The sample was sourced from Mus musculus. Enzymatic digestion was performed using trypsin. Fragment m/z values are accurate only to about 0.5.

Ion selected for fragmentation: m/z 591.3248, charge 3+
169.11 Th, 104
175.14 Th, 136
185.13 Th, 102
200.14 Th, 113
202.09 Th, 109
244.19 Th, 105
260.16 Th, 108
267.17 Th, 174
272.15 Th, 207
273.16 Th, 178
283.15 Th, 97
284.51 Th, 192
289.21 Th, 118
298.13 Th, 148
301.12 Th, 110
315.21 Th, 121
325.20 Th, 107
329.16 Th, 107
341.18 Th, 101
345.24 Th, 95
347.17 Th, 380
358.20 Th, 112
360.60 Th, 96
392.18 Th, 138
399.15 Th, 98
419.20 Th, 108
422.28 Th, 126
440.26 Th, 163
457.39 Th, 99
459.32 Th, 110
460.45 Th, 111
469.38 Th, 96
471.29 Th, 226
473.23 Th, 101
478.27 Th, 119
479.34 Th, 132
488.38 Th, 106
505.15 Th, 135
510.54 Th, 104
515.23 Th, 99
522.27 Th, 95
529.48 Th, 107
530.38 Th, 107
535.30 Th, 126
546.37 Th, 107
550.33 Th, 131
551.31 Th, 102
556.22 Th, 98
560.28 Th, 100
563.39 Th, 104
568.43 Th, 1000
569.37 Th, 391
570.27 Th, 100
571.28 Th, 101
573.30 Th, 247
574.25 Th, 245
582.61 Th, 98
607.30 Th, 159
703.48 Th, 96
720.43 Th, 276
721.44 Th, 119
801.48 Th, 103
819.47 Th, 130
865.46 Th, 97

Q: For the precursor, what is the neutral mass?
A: 1770.953 Da [(m/z − 1.00728) × 3].

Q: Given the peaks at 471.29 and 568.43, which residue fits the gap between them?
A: Measured gap 97.14 versus residue mass 97.05: a match to proline (P).

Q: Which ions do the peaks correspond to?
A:
568.43 y5
569.37 y5 M+1
720.43 b6
471.29 y4
607.30 b5
550.33 y5-H2O
819.47 b7
478.27 b4
721.44 b6 M+1
260.16 y2
546.37 b10(2+)
801.48 b7-H2O
345.24 b3-H2O

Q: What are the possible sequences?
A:
1) SKFDELVASNLPPNLK (near certain)

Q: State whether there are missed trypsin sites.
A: Cleavage did not occur after K2; the total is 1.

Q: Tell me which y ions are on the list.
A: y2, y4 and y5.

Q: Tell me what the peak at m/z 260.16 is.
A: You are looking at y2 at m/z 260.16, which corresponds to the last 2 residues (LK), charge 1+.